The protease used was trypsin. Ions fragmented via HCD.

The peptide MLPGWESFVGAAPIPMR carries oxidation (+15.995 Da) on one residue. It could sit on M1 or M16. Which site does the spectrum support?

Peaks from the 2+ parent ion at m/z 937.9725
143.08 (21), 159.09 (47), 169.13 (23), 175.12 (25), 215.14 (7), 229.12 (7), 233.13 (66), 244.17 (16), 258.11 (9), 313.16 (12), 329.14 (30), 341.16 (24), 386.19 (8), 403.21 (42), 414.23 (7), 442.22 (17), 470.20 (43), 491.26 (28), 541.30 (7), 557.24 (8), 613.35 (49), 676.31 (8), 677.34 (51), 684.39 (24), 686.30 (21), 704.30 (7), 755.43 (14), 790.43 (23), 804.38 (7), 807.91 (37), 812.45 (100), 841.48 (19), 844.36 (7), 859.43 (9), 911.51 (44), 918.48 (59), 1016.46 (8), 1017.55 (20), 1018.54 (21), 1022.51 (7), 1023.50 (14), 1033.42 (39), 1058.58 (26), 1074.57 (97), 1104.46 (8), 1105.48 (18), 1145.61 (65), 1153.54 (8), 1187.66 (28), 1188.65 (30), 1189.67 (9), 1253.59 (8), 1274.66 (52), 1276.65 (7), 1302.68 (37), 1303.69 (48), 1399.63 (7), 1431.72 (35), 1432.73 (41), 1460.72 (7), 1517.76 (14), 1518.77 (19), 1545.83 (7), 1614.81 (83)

Putting the modification on M1 matches y(8) at 812.45, y(11) at 1145.61 and y(15) at 1614.81; putting it on M16 does not. M[Oxidation]LPGWESFVGAAPIPMR, modified at M1.

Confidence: high
Assigned peaks: 175.12 (y(1) +R) | 403.21 (y(3) +PM) | 613.35 (y(5) +PI) | 684.39 (y(6) +A) | 755.43 (y(7) +A) | 812.45 (y(8) +G) | 911.51 (y(9) +V) | 1058.58 (y(10) +F) | 1145.61 (y(11) +S) | 1274.66 (y(12) +E) | 1460.72 (y(13) +W) | 1517.76 (y(14) +G) | 1614.81 (y(15) +P) | 807.91 (y(15)^2) | 386.19 (y(3)-NH3) | 233.13 (a(2)) | 143.08 (AA internal) | 341.16 (PGW internal) | 470.20 (PGWE internal) | 704.30 (PGWESF internal) | 159.09 (W immonium) | 1518.77 (y(14) isotope)